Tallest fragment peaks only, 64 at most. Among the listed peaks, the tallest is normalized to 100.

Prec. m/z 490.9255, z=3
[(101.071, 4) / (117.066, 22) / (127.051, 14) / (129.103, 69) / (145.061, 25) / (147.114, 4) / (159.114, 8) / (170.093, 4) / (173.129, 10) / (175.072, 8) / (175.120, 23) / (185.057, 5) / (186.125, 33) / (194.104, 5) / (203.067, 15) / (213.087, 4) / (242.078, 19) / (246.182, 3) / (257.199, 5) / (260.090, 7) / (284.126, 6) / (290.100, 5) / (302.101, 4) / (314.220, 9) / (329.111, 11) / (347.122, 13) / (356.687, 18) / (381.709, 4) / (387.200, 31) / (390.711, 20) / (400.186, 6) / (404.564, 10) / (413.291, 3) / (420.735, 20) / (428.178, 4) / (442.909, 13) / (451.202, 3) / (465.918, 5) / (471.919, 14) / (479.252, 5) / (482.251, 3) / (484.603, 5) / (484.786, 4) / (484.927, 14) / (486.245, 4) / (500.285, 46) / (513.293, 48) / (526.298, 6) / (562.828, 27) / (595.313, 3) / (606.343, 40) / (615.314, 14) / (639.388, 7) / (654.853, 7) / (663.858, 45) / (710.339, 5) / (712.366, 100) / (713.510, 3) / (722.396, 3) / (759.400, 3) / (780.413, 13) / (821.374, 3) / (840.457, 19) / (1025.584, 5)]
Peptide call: GSDSVGKKPDLPDR
Confidence: 99%
Modified residues: none
Elemental formula: C61H103N19O23
Calculated mass: 1469.7474 Da
Precursor error: +4.9 ppm
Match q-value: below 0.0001
Neutral mass: 1469.755 Da
Residues whose order the peaks leave open: P12-D13
Marked peaks:
175.120,y1
387.200,y3
194.104,y3^2
500.285,y4
615.314,y5
712.366,y6
356.687,y6^2
840.457,y7
420.735,y7^2
484.786,y8^2
1025.584,y9
513.293,y9^2
562.828,y10^2
606.343,y11^2
404.564,y11^3
663.858,y12^2
442.909,y12^3
471.919,y13^3
145.061,b2
260.090,b3
347.122,b4
759.400,b8
486.245,b10^2
654.853,y12-18^2
127.051,b2-18
242.078,b3-18
329.111,b4-18
428.178,b5-18
117.066,a2
484.927,p-18^3
175.072,SD-28 internal
185.057,SD-18 internal
186.125,GK internal
203.067,SD internal
213.087,PD internal
257.199,KK internal
290.100,SDS internal
314.220,GKK internal
413.291,VGKK internal

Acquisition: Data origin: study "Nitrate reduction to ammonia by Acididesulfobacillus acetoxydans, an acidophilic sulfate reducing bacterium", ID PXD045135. This sample is of Acididesulfobacillus acetoxydans origin. Recorded for this sample: strain: DSM 29876; material: cells; medium: anoxic basal medium with glycerol and yeast extract; time: mid-exponential phase; treatment: sulfate as electron acceptor (20 mM sulfate). Proteolysis: trypsin. Tandem mass spectra were obtained on Orbitrap Exploris 480 by means of HCD fragmentation.